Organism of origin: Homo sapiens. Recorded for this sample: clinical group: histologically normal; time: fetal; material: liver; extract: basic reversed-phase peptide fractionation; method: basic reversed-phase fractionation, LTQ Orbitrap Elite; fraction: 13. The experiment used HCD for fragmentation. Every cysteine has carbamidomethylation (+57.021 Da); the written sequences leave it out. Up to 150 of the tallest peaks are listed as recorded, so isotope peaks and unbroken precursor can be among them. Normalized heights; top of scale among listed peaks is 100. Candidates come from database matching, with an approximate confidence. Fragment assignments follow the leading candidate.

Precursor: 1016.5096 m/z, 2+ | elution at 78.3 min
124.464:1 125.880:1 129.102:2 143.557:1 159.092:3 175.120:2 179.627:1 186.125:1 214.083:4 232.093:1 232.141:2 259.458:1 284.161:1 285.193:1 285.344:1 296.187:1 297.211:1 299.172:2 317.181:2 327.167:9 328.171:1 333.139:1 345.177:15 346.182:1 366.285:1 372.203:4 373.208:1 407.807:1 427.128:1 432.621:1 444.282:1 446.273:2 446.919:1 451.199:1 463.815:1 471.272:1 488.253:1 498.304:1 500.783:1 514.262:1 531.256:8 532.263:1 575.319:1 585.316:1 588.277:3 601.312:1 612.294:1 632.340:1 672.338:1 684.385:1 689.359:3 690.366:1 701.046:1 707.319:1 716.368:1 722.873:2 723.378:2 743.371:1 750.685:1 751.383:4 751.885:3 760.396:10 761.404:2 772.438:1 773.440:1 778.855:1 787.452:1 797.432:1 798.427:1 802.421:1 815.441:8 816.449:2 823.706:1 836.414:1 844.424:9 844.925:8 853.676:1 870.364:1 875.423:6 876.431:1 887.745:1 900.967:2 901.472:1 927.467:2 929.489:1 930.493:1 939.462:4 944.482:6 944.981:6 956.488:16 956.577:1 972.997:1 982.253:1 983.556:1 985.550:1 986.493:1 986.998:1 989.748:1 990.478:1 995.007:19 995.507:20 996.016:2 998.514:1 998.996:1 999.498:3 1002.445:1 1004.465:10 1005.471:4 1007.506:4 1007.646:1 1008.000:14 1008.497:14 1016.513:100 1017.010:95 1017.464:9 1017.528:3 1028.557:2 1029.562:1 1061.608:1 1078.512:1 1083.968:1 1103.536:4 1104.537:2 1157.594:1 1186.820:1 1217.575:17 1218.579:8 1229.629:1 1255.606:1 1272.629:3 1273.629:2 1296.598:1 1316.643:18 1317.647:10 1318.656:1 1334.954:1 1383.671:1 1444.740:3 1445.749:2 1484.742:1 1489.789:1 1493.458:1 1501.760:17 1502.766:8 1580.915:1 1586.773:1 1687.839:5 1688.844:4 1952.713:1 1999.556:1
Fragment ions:
175.120,y1 +R
232.141,y2 +G
446.273,y4 +TL
575.319,y5 +E
632.340,y6 +G
689.359,y7 +G
760.396,y8 +A
875.423,y9 +D
1004.465,y10 +E
1103.536,y11 +V
1217.575,y12 +N
1316.643,y13 +V
1444.740,y14 +K
722.873,y14++
1501.760,y15 +G
751.383,y15++
1687.839,y16 +W
844.424,y16++
900.967,y17++ +L
944.482,y18++ +S
232.093,b2 +[+43.0058]-TS
345.177,b3 +L
531.256,b4 +W
588.277,b5 +G
716.368,b6 +K
815.441,b7 +V
929.489,b8 +N
1028.557,b9 +V
1157.594,b10 +E
1272.629,b11 +D
672.338,b12++ +A
743.371,y8-NH3
1484.742,y15-NH3
214.083,b2-H2O
327.167,b3-H2O
797.432,b7-H2O
1255.606,b11-NH3
317.181,a3
787.452,a7
1007.506,p-H2O++
1008.000,p-NH3++
1016.513,p++
186.125,internal GK
285.193,internal GKV
372.203,internal WGK
471.272,internal WGKV
159.092,Imm-W
328.171,b3-H2O M+1
346.182,b3 M+1
373.208,internal WGK M+1
532.263,b4 M+1
690.366,y7 M+1
723.378,y14++ M+1
751.885,y15++ M+1
761.404,y8 M+1
816.449,b7 M+1
844.925,y16++ M+1
876.431,y9 M+1
901.472,y17++ M+1
930.493,b8 M+1
944.981,y18++ M+1
1005.471,y10 M+1
1008.497,p-NH3++ M+1
1017.010,p++ M+1
1029.562,b9 M+1
1104.537,y11 M+1
1218.579,y12 M+1
1273.629,b11 M+1
1317.647,y13 M+1
1318.656,y13 M+2
1445.749,y14 M+1
1502.766,y15 M+1
1688.844,y16 M+1
Ranked matches:
* [+43.0058]-TSLWGKVNVEDAGGETLGR (confidence 99%)
Calculated monoisotopic mass: 2031.0021 Da | Backbone bonds with an ion: 17 of 18 | Order not fixed by the main ion series: T16-L17